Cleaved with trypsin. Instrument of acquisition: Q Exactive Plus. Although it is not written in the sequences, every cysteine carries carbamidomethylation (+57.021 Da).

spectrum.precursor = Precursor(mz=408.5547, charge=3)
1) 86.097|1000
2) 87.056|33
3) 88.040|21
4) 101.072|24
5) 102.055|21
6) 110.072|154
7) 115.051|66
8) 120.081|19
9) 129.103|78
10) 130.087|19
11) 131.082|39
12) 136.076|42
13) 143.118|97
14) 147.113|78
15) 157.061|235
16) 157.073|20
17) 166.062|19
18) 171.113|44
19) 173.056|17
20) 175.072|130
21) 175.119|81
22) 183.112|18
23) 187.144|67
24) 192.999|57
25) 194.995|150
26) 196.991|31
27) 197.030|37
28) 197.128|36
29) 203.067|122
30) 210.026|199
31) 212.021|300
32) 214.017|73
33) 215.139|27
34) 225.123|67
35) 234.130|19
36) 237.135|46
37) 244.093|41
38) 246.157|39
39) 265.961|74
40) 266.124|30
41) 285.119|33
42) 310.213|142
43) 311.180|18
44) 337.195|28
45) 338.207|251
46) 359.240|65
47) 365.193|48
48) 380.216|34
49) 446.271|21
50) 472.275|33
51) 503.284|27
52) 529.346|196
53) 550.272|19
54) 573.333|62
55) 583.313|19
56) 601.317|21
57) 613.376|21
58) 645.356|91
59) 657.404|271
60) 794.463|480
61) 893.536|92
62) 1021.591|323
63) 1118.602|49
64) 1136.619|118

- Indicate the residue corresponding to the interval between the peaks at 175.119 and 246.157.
  The distance between the peaks is 71.038, which fits the residue mass of alanine (A), 71.037.

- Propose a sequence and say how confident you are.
  SDGAVHQGIIAR, very strong

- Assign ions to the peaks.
  86.097 -> L/I immonium; 88.040 -> D immonium; 101.072 -> Q immonium; 110.072 -> H immonium; 143.118 -> int. AV-CO; 171.113 -> int. AV; 173.056 -> int. DG; 175.072 -> a2; 175.119 -> y1; 203.067 -> b2; 237.135 -> int. VH; 244.093 -> int. DGA; 246.157 -> y2; 266.124 -> int. HQ; 359.240 -> y3; 365.193 -> int. VHQ; 529.346 -> y5; 657.404 -> y6; 794.463 -> y7; 893.536 -> y8; 1021.591 -> y10; 1118.602 -> y11-H2O; 1136.619 -> y11

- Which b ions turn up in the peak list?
  b2.

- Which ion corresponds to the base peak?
  The annotation at m/z 86.097 is L/I immonium, which stands for the immonium ion of leucine or isoleucine.

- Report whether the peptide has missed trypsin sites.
  Missed sites: 0.

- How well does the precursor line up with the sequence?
  The deviation from the calculated m/z of 408.5546 is +0.4 ppm.